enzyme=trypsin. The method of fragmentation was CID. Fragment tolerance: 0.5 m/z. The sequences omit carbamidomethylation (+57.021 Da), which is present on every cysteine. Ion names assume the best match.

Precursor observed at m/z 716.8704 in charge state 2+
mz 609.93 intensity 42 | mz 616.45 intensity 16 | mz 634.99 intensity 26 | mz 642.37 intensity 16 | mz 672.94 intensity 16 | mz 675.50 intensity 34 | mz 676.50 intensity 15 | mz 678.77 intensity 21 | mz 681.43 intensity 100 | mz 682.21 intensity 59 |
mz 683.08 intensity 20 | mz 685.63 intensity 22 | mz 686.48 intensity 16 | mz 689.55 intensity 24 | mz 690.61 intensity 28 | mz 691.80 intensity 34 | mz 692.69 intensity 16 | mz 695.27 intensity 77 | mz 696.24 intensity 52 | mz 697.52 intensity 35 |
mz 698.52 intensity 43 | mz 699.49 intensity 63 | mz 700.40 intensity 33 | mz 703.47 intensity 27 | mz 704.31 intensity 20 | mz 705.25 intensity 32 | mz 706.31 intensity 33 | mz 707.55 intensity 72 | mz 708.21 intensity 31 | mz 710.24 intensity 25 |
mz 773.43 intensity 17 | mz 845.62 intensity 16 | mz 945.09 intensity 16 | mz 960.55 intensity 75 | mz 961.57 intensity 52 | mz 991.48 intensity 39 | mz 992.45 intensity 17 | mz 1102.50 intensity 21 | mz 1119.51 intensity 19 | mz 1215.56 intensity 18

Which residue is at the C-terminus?
K = lysine.

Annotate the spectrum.
707.55 p-H2O^2, 609.93 y11^2, 991.48 y9, 1102.50 b10, 1119.51 y10, 1215.56 b11, 992.45 y9 iso1, 773.43 y7, 642.37 b6-H2O

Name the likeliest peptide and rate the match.
DVVQSMEEAIIAK - 0.99

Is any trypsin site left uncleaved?
It has none.